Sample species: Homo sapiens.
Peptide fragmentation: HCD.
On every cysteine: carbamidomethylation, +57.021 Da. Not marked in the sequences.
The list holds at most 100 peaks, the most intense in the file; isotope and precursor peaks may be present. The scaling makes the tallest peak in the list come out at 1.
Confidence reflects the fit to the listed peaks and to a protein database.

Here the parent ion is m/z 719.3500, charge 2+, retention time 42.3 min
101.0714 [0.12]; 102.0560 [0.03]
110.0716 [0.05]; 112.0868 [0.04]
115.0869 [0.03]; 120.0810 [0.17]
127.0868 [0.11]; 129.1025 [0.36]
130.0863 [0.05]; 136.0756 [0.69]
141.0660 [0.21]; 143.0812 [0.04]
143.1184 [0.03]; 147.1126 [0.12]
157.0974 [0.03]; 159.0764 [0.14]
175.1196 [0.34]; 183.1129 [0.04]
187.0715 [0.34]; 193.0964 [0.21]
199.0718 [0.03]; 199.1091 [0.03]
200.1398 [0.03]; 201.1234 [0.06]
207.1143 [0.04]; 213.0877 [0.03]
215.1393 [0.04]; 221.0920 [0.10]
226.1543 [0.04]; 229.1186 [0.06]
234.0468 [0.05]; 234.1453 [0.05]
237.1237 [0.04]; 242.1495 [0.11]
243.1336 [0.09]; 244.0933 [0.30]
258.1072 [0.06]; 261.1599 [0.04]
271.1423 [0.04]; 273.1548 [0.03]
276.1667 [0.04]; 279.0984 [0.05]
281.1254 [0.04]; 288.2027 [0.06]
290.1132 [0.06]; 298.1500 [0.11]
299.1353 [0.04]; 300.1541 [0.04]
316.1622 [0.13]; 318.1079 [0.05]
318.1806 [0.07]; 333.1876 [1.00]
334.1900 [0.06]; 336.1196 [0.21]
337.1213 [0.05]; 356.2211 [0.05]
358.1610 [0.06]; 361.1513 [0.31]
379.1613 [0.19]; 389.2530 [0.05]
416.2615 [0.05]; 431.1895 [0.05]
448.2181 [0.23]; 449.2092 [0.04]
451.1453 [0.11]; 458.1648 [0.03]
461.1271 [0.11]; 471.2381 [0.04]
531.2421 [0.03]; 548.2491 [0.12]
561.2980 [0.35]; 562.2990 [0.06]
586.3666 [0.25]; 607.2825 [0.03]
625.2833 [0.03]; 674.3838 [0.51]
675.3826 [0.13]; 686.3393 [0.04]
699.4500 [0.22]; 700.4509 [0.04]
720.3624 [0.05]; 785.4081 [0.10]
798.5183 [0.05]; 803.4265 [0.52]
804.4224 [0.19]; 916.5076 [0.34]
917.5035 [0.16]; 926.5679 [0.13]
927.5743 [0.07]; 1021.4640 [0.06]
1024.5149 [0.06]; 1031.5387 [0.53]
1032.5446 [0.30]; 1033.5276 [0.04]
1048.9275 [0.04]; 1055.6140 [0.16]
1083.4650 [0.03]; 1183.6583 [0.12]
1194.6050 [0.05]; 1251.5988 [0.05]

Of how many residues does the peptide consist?
Number of residues: 13.

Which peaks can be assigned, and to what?
333.1876: y3, 136.0756: imm Y, 1031.5387: y9, 803.4265: y7, 674.3838: y6, 561.2980: y5, 916.5076: y8, 187.0715: b2, 175.1196: y1, 1032.5446: y9 isotope, 244.0933: b3, 448.2181: y4, 336.1196: internal-DGY, 193.0964: internal-GY-CO, 917.5035: y8 isotope, 159.0764: a2, 316.1622: y3-NH3, 675.3826: y6 isotope, 451.1453: internal-DGYD, 221.0920: internal-GY, 785.4081: y7-H2O, 243.1336: internal-LE, 358.1610: internal-DLE, 562.2990: y5 isotope, 229.1186: internal-DL, 201.1234: internal-DL-CO, 334.1900: y3 isotope, 356.2211: internal-LEI, 1194.6050: y10, 431.1895: y4-NH3, 337.1213: internal-DGY isotope, 279.0984: internal-YD, 215.1393: internal-LE-CO, 276.1667: y2, 112.0868: imm R-NH3, 102.0560: imm E

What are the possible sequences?
ADGYDLEILDGTR
Estimated probability: 0.99